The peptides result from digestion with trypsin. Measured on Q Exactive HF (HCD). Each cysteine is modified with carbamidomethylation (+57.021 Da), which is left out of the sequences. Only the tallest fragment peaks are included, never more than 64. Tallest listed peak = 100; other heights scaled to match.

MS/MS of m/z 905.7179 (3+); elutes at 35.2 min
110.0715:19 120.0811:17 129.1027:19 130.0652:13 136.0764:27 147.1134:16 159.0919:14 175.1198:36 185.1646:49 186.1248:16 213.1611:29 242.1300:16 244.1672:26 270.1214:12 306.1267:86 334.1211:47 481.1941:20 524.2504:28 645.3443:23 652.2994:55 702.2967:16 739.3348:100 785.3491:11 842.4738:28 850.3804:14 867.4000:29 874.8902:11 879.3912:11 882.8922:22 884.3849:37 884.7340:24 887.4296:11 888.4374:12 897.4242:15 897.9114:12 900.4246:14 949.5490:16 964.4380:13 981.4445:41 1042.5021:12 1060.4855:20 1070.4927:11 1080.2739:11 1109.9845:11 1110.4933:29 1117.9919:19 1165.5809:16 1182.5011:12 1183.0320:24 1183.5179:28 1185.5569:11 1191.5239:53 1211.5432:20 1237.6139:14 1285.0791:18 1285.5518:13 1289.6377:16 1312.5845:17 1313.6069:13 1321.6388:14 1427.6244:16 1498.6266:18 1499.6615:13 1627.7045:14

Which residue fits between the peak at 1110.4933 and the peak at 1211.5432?
The gap comes to 101.0499. The residue that fits is threonine (T), residue mass 101.0477.

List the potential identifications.
M(ox)WFDNQIHEADTTENQSGASFDR 90%; alternatively MW(ox)FDNQIHEADTTENQSGASFDR 5%
Too few site-determining ions to place the modification firmly.

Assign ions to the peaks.
imm H = 110.0715, imm F = 120.0811, imm W = 159.0919, y1 = 175.1198, a2 = 306.1267, b2 = 334.1211, b3 = 481.1941, y4 = 524.2504, y6 = 652.2994, b11(2+) = 702.2967, y7 = 739.3348, y8-17 = 850.3804, y8 = 867.4000, y16(2+) = 882.8922, y9-17 = 964.4380, y9 = 981.4445, y19(2+) = 1060.4855, y10 = 1110.4933, y20(2+) = 1117.9919, y21-18(2+) = 1182.5011, y21-17(2+) = 1183.0320, y21(2+) = 1191.5239, y11 = 1211.5432, y12 = 1312.5845, y13 = 1427.6244, y14 = 1498.6266, y15 = 1627.7045

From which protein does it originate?
Sodium/potassium-transporting ATPase subunit alpha-1 (F2P81_002400, A0A6A4TT33), residues 408 to 430 (other genes whose proteins hold it: 2).

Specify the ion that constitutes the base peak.
m/z 739.3348: y7, the last 7 residues (SGASFDR), charge 1+.

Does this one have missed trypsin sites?
No missed cleavages.